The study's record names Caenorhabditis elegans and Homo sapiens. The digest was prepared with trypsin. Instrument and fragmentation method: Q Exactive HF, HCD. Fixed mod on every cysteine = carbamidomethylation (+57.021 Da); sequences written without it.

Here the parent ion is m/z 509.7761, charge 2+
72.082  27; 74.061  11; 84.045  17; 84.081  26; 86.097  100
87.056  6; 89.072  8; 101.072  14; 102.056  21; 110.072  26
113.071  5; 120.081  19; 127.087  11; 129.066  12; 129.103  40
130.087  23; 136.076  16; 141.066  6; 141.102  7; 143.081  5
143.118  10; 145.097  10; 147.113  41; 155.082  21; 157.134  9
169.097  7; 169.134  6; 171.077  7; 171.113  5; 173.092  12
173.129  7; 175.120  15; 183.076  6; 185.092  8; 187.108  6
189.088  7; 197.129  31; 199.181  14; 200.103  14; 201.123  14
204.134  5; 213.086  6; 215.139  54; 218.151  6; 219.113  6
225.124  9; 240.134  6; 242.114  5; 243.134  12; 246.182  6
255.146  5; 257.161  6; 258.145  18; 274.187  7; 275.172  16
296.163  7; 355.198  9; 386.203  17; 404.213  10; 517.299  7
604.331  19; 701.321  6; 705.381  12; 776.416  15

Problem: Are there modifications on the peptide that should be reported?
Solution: Negative.

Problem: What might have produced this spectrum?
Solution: ELATSIEQK (very high, 99%)

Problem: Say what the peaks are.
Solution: 74.061 immonium T; 84.045 immonium E-H2O; 84.081 immonium K-NH3; 86.097 immonium L/I; 101.072 immonium Q; 102.056 a1; 129.103 y1-H2O; 130.087 y1-NH3; 145.097 int(AT-CO); 147.113 y1; 155.082 int(AT-H2O); 171.077 int(TS-H2O); 173.092 int(AT); 173.129 int(SI-CO); 189.088 int(TS); 201.123 int(SI); 215.139 a2; 225.124 b2-H2O; 243.134 b2; 257.161 y2-H2O; 258.145 y2-NH3; 275.172 y2; 296.163 b3-H2O; 386.203 y3-H2O; 404.213 y3; 517.299 y4; 604.331 y5; 705.381 y6; 776.416 y7

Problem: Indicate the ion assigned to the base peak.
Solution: The peak at m/z 86.097 comes from immonium L/I, that is, the immonium ion of leucine or isoleucine.

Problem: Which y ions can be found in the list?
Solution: y1, y2, y3, y4, y5, y6 and y7.

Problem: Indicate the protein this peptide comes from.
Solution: t-SNARE coiled-coil homology domain-containing protein (syx-18, O76413, Caenorhabditis elegans), residues 17 to 25.

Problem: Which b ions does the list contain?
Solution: b2.